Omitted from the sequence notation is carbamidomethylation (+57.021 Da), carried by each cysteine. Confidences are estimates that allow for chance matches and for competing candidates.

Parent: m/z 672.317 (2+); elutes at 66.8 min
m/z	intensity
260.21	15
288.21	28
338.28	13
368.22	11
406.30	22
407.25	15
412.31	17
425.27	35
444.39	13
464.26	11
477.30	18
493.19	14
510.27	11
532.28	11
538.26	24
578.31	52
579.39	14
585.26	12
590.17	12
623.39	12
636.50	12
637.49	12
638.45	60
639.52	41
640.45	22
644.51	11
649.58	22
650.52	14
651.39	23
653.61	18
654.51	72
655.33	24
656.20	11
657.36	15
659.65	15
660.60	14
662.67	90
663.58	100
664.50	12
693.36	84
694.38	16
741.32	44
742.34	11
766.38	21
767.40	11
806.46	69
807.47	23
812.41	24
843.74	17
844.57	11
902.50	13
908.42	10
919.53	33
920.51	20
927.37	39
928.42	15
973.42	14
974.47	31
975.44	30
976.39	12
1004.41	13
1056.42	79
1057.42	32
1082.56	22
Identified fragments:
- 406.30: y(4)
- 425.27: b(3)
- 477.30: y(5)
- 510.27: a(4)
- 538.26: b(4)
- 578.31: y(6)
- 579.39: y(6) M+1
- 623.39: a(5)
- 651.39: b(5)
- 663.58: parent-H2O++
- 693.36: y(7)
- 694.38: y(7) M+1
- 766.38: b(6)
- 767.40: b(6) M+1
- 806.46: y(8)
- 807.47: y(8) M+1
- 902.50: y(9)-NH3
- 919.53: y(9)
- 920.51: y(9) M+1
- 1082.56: y(10)
Assignment: CTYLLDTASSGR
ID confidence: 0.99
Close rivals: -
PTMs: only the fixed ones
Formula: C55H90N16O21S
Monoisotopic mass: 1342.6187 Da
Cleavages seen: 7 of 11
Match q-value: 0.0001
From protein: CUB and sushi domain-containing protein 3 (A0A8W8JHB7)
Location: 210-221
Taxon: Magallana gigas

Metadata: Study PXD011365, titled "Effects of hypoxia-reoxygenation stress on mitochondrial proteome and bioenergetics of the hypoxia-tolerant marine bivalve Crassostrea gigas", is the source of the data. Sampled organism(s): Magallana gigas. Sample details: material: gill mitochondria; extract: phosphoprotein-enriched mitochondrial proteins. Protease: trypsin. Fragmentation method: CID. The fragment scans are low resolution (about ±0.5 m/z).